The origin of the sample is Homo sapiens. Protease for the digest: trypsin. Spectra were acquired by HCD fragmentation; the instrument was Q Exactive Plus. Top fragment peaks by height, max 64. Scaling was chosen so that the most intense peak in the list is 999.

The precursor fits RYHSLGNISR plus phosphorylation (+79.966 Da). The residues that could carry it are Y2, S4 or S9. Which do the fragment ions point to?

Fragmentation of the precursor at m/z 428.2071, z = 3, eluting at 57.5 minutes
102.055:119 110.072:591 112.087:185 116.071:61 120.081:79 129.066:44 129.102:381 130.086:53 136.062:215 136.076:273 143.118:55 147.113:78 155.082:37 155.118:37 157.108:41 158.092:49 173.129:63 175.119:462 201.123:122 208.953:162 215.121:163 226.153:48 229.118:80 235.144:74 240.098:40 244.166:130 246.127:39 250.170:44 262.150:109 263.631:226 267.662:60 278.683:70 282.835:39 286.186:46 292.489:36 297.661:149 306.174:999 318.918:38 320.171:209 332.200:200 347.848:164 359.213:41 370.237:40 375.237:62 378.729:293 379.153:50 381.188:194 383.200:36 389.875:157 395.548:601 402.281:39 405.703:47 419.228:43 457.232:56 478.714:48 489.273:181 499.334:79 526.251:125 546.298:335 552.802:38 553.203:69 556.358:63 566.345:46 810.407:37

Site: S4. Peptide: RYHS(+79.97)LGNISR. Fits S4, not Y2: b3^2+ at 229.118, b2 at 320.171 and b3 at 457.232. y2 at 262.150, y4 at 489.273 and y5 at 546.298 will fit S4 but will not fit S9.

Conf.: 0.99
Interpreted peaks: imm(H) at 110.072; imm(R-NH3) at 112.087; imm(Y) at 136.076; y1-H2O at 157.108; y1-NH3 at 158.092; y1 at 175.119; b3^2+ at 229.118; y2 at 262.150; b4-H3PO4^2+ at 263.631; b2 at 320.171; y3 at 375.237; p-H3PO4^3+ at 395.548; b7-H3PO4^2+ at 405.703; b3 at 457.232; y4 at 489.273; b4-H3PO4 at 526.251; y5 at 546.298; b7-H3PO4 at 810.407